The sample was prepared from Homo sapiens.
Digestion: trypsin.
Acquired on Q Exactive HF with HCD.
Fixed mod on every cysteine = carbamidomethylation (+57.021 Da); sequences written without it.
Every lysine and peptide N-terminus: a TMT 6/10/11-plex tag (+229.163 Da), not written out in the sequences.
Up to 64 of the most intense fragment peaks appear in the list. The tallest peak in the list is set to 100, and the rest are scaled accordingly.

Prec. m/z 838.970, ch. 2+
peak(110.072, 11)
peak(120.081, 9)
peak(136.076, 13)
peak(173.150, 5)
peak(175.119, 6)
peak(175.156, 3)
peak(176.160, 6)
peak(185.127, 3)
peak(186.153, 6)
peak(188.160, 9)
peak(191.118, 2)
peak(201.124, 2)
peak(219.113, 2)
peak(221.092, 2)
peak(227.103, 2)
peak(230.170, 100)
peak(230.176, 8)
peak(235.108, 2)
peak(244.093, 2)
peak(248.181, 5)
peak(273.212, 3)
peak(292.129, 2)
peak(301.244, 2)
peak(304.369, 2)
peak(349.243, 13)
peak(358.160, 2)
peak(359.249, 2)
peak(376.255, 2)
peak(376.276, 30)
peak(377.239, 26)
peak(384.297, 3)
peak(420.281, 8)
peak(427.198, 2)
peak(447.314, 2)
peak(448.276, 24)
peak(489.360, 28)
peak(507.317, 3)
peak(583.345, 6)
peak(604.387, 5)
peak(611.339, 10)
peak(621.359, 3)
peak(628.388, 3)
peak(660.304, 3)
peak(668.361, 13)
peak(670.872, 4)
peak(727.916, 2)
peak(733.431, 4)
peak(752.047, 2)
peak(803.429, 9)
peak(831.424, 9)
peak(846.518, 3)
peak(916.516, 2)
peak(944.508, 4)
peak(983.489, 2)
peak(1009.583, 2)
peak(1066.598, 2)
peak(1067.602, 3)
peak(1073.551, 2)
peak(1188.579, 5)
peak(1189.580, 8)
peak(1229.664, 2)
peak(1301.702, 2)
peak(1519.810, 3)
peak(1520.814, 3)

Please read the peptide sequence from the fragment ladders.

Precursor: m/z 838.970; charge: 2+; neutral mass: 1675.925 Da.

Series: y; read from: C-terminus; start: water plus a proton (19.018):
y1 376.276: +357.258 = K(+229.16)
y2 489.360: +113.084 = L/I
y3 604.387: +115.027 = D
y4 733.431: +129.044 = E
y5 846.518: +113.087 = L/I
y6 1009.583: +163.065 = Y
y7 1066.598: +57.015 = G
y8 1229.664: +163.066 = Y
Gap from the last y ion to MH+: 447.27 = a gap that fits A + F, after taking off the terminal +229.16 (order open)

From the N-terminus, the b series, with one proton (1.007) as its origin:
b1 377.239: +376.232 = F with the terminal +229.16
b2 448.276: +71.037 = A
b3 611.339: +163.063 = Y
b4 668.361: +57.022 = G
b5 831.424: +163.063 = Y
b6 944.508: +113.084 = L/I
b7 1073.551: +129.043 = E
b8 1188.579: +115.028 = D
MH+ minus water minus the last b ion: 470.34 = a gap that fits K(+229.16) + L/I (order open)

Match = FAYGYIEDLK, mass (calc.) = 1675.923 Da. The masses do not tell L from I, so that choice is not read from the ladders.

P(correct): 99%
Labelled peaks: 120.081 imm. F; 136.076 imm. Y; 221.092 int YG; 230.170 whole tag; 235.108 int AY; 292.129 int AYG; 349.243 a1; 358.160 int IED; 359.249 y1-NH3; 376.276 y1; 377.239 b1; 420.281 a2; 448.276 b2; 489.360 y2; 583.345 a3; 604.387 y3; 611.339 b3; 668.361 b4; 733.431 y4; 803.429 a5; 831.424 b5; 846.518 y5; 916.516 a6; 944.508 b6; 1009.583 y6; 1066.598 y7; 1067.602 y7 isotope; 1073.551 b7; 1188.579 b8; 1229.664 y8